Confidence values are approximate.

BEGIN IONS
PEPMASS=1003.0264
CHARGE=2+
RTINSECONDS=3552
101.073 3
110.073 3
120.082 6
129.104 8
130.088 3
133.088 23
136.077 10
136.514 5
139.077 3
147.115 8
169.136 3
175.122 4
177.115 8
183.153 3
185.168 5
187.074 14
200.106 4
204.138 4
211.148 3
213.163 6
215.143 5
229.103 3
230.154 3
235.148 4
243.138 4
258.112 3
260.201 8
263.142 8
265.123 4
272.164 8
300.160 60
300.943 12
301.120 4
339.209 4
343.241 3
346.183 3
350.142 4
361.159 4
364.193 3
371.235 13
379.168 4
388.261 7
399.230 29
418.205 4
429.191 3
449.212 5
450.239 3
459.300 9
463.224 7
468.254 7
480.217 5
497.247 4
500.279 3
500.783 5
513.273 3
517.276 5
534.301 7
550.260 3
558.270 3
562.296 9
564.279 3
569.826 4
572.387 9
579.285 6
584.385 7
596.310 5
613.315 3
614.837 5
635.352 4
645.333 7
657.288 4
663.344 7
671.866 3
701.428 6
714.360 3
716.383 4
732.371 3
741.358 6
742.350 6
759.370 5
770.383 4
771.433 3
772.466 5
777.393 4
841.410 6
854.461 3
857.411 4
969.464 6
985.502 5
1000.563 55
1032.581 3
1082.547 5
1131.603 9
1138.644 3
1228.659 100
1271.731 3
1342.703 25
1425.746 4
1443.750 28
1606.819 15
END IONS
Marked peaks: y1 at 147.115; y2 at 260.201; y3 at 388.261; y4 at 459.300; y5 at 572.387; y6 at 701.428; y7 at 772.466; y9 at 1000.563; y9(2+) at 500.783; y10 at 1131.603; y11 at 1228.659; y11(2+) at 614.837; y12 at 1342.703; y13 at 1443.750; y14 at 1606.819; b2 at 187.074; b3 at 300.160; b4 at 399.230; b5 at 562.296; b6 at 663.344; b7 at 777.393; y1-18 at 129.104; y1-17 at 130.088; y3-17 at 371.235; y13-18 at 1425.746; b6-18 at 645.333; b8-17 at 857.411; a3 at 272.164; a5 at 534.301; a6 at 635.352; int. IV-28 at 185.168; int. AQ at 200.106; int. IV at 213.163; int. EI-28 at 215.143; int. PM at 229.103; int. VY-28 at 235.148; int. EI at 243.138; int. VY at 263.142; int. YT at 265.123; int. VYT-18 at 346.183; int. YTN-18 at 361.159; int. VYT at 364.193; int. YTN at 379.168; imm(Q) at 101.073; imm(Y) at 136.077
Proposed sequence: GEIVYTNPMPMAELAQLK [very strong, 99%]
Monoisotopic mass: 2004.0060 Da | Mass error: +16.1 ppm | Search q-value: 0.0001 | Order taken from the database: G1-E2, P10-M11

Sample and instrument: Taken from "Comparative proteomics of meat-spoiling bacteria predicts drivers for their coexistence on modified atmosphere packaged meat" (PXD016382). The protein sample was treated with trypsin for digestion. MS2 spectra: HCD, acquired on Q Exactive HF-X.